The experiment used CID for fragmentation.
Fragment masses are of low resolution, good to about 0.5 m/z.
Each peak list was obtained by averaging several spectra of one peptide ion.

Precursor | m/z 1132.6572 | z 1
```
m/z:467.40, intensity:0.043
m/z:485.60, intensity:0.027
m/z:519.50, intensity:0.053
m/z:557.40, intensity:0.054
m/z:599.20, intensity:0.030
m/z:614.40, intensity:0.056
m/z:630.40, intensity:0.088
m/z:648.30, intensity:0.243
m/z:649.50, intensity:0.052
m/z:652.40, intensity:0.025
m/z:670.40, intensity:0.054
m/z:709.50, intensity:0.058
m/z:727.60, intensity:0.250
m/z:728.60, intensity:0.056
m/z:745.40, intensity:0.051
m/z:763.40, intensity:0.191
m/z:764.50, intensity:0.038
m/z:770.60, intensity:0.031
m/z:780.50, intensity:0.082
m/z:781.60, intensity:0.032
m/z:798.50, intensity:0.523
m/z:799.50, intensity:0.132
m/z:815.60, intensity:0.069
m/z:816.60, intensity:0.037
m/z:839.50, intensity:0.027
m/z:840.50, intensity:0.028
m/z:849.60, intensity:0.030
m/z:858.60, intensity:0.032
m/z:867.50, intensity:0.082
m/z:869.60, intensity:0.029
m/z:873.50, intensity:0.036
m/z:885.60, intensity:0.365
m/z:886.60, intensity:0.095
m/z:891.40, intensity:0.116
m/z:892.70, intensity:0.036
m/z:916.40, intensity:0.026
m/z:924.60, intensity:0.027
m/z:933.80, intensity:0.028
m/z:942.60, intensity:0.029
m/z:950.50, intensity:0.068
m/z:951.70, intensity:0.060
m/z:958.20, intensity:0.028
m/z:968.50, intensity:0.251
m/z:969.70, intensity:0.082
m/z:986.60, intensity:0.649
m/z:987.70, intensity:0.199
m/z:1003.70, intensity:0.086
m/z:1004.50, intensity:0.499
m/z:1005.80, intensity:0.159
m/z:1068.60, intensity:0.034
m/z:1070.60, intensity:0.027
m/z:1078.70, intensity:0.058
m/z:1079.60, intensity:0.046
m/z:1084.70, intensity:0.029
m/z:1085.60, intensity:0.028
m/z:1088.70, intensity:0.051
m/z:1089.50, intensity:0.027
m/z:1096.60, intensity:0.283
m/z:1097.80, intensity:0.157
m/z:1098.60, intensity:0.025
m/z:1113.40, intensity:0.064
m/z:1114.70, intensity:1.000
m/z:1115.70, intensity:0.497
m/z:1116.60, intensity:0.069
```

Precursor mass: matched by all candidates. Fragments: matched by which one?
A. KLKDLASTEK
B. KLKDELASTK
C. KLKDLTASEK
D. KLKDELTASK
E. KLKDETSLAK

B, peptide KLKDELASTK. Compare the matched b and y ions: 6 for A, 11 for B, 7 for C, 9 for D and 8 for E.

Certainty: 0.99
Matched peaks: 630.40 (y6-H2O+); 648.30 (y6+); 727.60 (b6+); 728.60 (b6+ iso1); 763.40 (y7+); 764.50 (y7+ iso1); 780.50 (b7-H2O+); 781.60 (b7-H2O+ iso1); 798.50 (b7+); 799.50 (b7+ iso1); 867.50 (b8-H2O+); 885.60 (b8+); 886.60 (b8+ iso1); 891.40 (y8+); 968.50 (b9-H2O+); 986.60 (b9+); 987.70 (b9+ iso1); 1004.50 (y9+); 1114.70 (precursor-H2O+)